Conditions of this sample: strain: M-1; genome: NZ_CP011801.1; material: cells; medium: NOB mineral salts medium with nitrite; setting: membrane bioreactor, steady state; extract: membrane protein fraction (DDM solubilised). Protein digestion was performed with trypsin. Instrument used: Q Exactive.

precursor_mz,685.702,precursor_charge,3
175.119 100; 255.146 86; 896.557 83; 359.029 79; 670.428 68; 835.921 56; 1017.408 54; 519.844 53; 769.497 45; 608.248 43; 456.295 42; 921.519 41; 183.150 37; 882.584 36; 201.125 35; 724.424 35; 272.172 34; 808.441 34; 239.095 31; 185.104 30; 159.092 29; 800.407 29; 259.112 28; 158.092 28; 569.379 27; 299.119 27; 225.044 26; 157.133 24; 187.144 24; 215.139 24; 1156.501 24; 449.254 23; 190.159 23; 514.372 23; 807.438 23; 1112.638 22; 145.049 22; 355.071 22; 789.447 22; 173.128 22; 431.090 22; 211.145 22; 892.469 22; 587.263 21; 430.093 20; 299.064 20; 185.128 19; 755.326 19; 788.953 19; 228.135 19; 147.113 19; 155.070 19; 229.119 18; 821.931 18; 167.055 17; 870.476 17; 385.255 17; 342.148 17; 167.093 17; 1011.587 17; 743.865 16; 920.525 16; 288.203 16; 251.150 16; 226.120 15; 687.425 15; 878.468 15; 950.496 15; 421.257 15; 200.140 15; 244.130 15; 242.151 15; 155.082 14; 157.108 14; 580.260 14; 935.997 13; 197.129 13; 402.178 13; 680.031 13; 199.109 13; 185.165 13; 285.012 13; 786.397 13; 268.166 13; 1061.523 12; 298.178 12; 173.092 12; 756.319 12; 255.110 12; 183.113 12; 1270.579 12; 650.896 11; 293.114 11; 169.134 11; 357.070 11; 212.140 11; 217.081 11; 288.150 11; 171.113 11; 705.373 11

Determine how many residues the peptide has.
16 residues long.

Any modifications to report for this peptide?
Yes. Modification entry: formylation on the N-terminus.

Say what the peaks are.
175.119 = y1 +R, 272.172 = y2 +P, 385.255 = y3 +L, 456.295 = y4 +A, 569.379 = y5 +L, 670.428 = y6 +T, 769.497 = y7 +V, 882.584 = y8 +L, 519.844 = y9(2+) +R, 650.896 = y11(2+) +FD, 724.424 = y12(2+) +F, 788.953 = y13(2+) +E, 870.476 = y14(2+) +Y, 935.997 = y15(2+) +M, 185.104 = b1 +(+27.99)-R, 608.248 = b4 +MYE, 755.326 = b5 +F, 1017.408 = b7 +FD, 587.263 = b8(2+) +R, 743.865 = b11(2+) +LVT, 800.407 = b12(2+) +L, 835.921 = b13(2+) +A, 892.469 = b14(2+) +L, 158.092 = y1-17, 255.146 = y2-17, 299.119 = b2-17, 1156.501 = b8-17, 157.108 = a1, 288.150 = a2, 580.260 = a4, 680.031 = p-17(3+), 157.133 = internal LA-28, 173.128 = internal VT-28, 183.113 = internal VT-18, 183.150 = internal LP-28, 185.128 = internal LA, 187.144 = internal TL-28, 197.129 = internal TL-18, 201.125 = internal VT, 211.145 = internal LP, 215.139 = internal TL, 293.114 = internal YE

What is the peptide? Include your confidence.
(+27.99)-RMYEFFDRLVTLALPR
Match confidence: 0.85
Other candidates: other (prob. 0.15)

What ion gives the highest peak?
m/z 175.119 is assigned as y1, that is, the last residue (R), charge 1+.

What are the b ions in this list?
b1, b4, b5, b7, b8, b11, b12, b13 and b14.

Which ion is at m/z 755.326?
The ion b5 gives the peak at m/z 755.326; it corresponds to the first 5 residues (RMYEF), charge 1+.

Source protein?
Large ribosomal subunit protein uL5 (rplE, A0A0K2G9J7), residues 131 to 146.